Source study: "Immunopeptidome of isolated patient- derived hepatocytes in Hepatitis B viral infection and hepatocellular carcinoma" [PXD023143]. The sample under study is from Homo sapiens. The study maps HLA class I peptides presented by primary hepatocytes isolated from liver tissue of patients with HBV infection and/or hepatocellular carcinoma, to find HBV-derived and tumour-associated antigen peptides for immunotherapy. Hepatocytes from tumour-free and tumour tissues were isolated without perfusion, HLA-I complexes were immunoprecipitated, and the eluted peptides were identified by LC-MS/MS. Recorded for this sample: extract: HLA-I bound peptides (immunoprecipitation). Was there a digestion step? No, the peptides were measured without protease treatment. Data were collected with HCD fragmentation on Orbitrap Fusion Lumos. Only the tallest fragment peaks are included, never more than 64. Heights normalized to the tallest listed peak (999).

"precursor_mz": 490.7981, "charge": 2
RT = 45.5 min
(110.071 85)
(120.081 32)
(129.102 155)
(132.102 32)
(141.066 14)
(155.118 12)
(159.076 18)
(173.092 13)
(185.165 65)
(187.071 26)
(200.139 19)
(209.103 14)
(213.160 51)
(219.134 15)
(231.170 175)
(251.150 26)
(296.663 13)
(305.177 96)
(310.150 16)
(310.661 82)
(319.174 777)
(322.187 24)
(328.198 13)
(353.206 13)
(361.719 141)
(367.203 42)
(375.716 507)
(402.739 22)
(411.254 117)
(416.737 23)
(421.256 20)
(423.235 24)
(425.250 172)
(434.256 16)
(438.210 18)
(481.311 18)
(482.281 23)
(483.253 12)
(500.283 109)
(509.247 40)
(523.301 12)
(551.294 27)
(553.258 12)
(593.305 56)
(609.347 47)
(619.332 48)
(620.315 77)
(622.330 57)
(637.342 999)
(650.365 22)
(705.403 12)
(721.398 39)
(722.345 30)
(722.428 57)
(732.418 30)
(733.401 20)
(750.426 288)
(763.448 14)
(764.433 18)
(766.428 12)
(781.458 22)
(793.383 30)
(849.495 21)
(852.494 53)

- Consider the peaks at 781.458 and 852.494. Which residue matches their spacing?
  The step is 71.036; alanine (A) has residue mass 71.037 and matches it.

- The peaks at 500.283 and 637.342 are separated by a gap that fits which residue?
  The match is histidine (H): gap 137.059, residue mass 137.059.

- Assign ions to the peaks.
  y(1)+ +L = 132.102 | y(2)+ +V = 231.170 | y(4)+ +HI = 481.311 | y(7)+ +QTA = 781.458 | y(8)+ +A = 852.494 | b(2)+ +KA = 200.139 | b(3)+ +Q = 328.198 | b(5)+ +TA = 500.283 | b(6)+ +H = 637.342 | b(6)++ = 319.174 | b(7)+ +I = 750.426 | b(7)++ = 375.716 | b(8)+ +V = 849.495 | b(8)++ = 425.250 | y(2)-H2O+ = 213.160 | y(7)-H2O+ = 763.448 | y(7)-NH3+ = 764.433 | b(5)-NH3+ = 483.253 | b(6)-H2O+ = 619.332 | b(6)-NH3+ = 620.315 | b(6)-NH3++ = 310.661 | b(7)-H2O+ = 732.418 | b(7)-NH3+ = 733.401 | b(7)-NH3++ = 367.203 | b(8)-NH3++ = 416.737 | a(6)+ = 609.347 | a(7)+ = 722.428 | precursor-NH3++ = 482.281 | int. TA = 173.092 | int. AH = 209.103 | int. HI = 251.150 | int. TAH = 310.150 | int. AHI = 322.187 | int. AHIV = 421.256 | int. TAHI = 423.235 | int. QTAH = 438.210 | immonium H = 110.071

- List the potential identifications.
  1. KAQTAHIVL - 99%

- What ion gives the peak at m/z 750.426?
  Identity of m/z 750.426: b(7)+ - the first 7 residues (KAQTAHI), charge 1+.